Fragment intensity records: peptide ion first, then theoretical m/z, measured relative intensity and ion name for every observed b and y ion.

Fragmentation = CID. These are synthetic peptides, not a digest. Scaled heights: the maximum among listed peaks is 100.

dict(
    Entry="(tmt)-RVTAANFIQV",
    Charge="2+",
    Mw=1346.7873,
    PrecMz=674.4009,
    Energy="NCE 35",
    ions=[(246.1448,3,"y2"),(359.2289,1,"y3"),(386.2713,1,"b1"),(421.7559,3,"b6^2"),(485.3397,1,"b2"),(495.2901,20,"b7^2"),(506.2973,1,"y4"),(551.8322,20,"b8^2"),(586.3874,31,"b3"),(615.8615,100,"b9^2"),(620.3402,3,"y5"),(657.4245,13,"b4"),(728.4617,2,"b5"),(842.5046,6,"b6"),(962.5306,2,"y9"),(989.5730,10,"b7"),(1102.6571,19,"b8")]
)

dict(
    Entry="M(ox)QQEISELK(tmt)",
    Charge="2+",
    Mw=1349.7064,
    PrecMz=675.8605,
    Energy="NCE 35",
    ions=[(276.1013,9,"b2"),(353.2209,2,"y4^2"),(376.2757,54,"y1"),(404.1598,8,"b3"),(474.2842,2,"y6^2"),(489.3598,41,"y2"),(533.2025,25,"b4"),(538.3135,3,"y7^2"),(602.3428,6,"y8^2"),(618.4024,31,"y3"),(646.2865,49,"b5"),(705.4344,100,"y4"),(733.3185,6,"b6"),(818.5185,33,"y5"),(862.3611,10,"b7"),(947.5611,22,"y6"),(975.4452,21,"b8"),(1075.6196,18,"y7")]
)

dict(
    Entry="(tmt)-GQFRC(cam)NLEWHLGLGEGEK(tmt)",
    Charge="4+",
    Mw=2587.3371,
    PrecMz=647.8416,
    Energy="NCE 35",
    ions=[(359.7135,2,"b4^2"),(376.2757,24,"y1"),(415.2502,1,"b2"),(431.2476,3,"y6^2"),(452.2487,1,"y10^3"),(459.7583,2,"y7^2"),(495.2629,9,"y11^3"),(496.7503,4,"b6^2"),(505.3183,28,"y2"),(516.3004,16,"y8^2"),(519.9243,76,"b10^3"),(553.2924,4,"b7^2"),(557.6190,39,"b11^3"),(562.3187,67,"b3"),(570.9719,6,"y13^3"),(576.6261,61,"b12^3"),(584.8298,6,"y9^2"),(614.3208,22,"b13^3"),(617.8137,69,"b8^2"),(624.3155,7,"y14^3"),(633.3279,55,"b14^3"),(676.3422,100,"b15^3"),(677.8694,21,"y10^2"),(691.3824,21,"y4"),(695.3493,30,"b16^3"),(710.8533,44,"b9^2"),(738.3635,22,"b17^3"),(742.3907,1,"y11^2"),(748.4039,72,"y5"),(779.3828,79,"b10^2"),(798.9328,2,"y12^2"),(835.9248,15,"b11^2"),(855.9543,1,"y13^2"),(861.4879,13,"y6"),(864.4355,9,"b12^2"),(918.5094,39,"y7"),(920.9775,7,"b13^2"),(935.9696,1,"y14^2"),(949.4883,2,"b14^2"),(1031.5934,6,"y8"),(1234.6200,1,"b8"),(1420.6993,1,"b9")]
)

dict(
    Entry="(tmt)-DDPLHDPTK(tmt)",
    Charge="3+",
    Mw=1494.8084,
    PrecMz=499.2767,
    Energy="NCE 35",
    ions=[(287.6917,3,"y3^2"),(345.1971,3,"b1"),(376.2757,8,"y1"),(404.2136,16,"b5^2"),(413.7346,22,"y5^2"),(460.2241,49,"b2"),(461.7270,100,"b6^2"),(470.2767,3,"y6^2"),(477.3234,12,"y2"),(510.2534,5,"b7^2"),(518.8030,49,"y7^2"),(557.2769,2,"b3"),(574.3762,60,"y3"),(576.3165,6,"y8^2"),(670.3609,23,"b4"),(689.4031,18,"y4"),(807.4199,1,"b5"),(826.4620,1,"y5"),(922.4468,2,"b6")]
)

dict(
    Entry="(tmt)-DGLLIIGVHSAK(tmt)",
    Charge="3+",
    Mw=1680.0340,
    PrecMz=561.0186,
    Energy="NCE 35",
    ions=[(336.2055,48,"y4^2"),(345.1971,3,"b1"),(376.2757,25,"y1"),(385.7397,5,"y5^2"),(414.2505,16,"y6^2"),(447.3128,43,"y2"),(470.7925,13,"y7^2"),(515.3027,4,"b3"),(527.3345,3,"y8^2"),(534.3448,100,"y3"),(574.3555,38,"b9^2"),(617.8715,26,"b10^2"),(628.3867,21,"b4"),(653.3900,12,"b11^2"),(668.9293,2,"y11^2"),(671.4038,46,"y4"),(741.4708,36,"b5"),(770.4722,4,"y5"),(827.4937,10,"y6"),(854.5549,15,"b6"),(911.5764,30,"b7"),(940.5778,2,"y7"),(1010.6448,39,"b8")]
)